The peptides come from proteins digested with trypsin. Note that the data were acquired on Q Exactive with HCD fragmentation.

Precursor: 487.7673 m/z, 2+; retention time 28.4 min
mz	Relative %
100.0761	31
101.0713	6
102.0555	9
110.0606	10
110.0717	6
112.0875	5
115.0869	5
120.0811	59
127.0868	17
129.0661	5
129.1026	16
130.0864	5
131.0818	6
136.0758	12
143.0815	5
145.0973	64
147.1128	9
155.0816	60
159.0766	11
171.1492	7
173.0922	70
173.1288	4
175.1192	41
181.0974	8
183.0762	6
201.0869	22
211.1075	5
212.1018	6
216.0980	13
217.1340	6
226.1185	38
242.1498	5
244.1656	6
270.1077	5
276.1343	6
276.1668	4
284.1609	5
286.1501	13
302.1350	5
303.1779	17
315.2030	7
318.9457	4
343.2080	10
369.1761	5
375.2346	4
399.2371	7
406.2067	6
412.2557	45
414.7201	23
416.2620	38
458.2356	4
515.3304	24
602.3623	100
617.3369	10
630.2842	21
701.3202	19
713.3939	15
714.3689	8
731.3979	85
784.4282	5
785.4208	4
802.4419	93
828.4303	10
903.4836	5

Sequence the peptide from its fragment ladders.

The precursor, m/z 487.7673 with charge state 2+, has neutral mass 973.520 Da.

The y series is read from the C-terminus and starts from water plus a proton (19.018):
y1 175.1192: +156.1014 = R
y2 303.1779: +128.0587 = Q
y3 416.2620: +113.0841 = L/I
y4 515.3304: +99.0684 = V
y5 602.3623: +87.0319 = S
y6 731.3979: +129.0356 = E
y7 802.4419: +71.0440 = A
y8 903.4836: +101.0417 = T
Remaining mass between the last y ion and MH+: 71.04 = A

The peptide in the match is ATAESVIQR, at 973.519 Da by calculation. The steps do not tell L from I, so the letters chosen there are not shown by the ladders.

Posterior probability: 99%
Assigned peaks: imm. Q = 101.0713; imm. E = 102.0555; imm. R-NH3 = 112.0875; a2 = 145.0973; b2-H2O = 155.0816; b2 = 173.0922; y1 = 175.1192; int(AE-H2O) = 183.0762; int(AE) = 201.0869; b3-H2O = 226.1185; int(IQ) = 242.1498; y2-NH3 = 286.1501; int(TAE) = 302.1350; y2 = 303.1779; y3-NH3 = 399.2371; y3 = 416.2620; y4 = 515.3304; y5 = 602.3623; y6-H2O = 713.3939; y6 = 731.3979; y7-H2O = 784.4282; y7-NH3 = 785.4208; y7 = 802.4419; y8 = 903.4836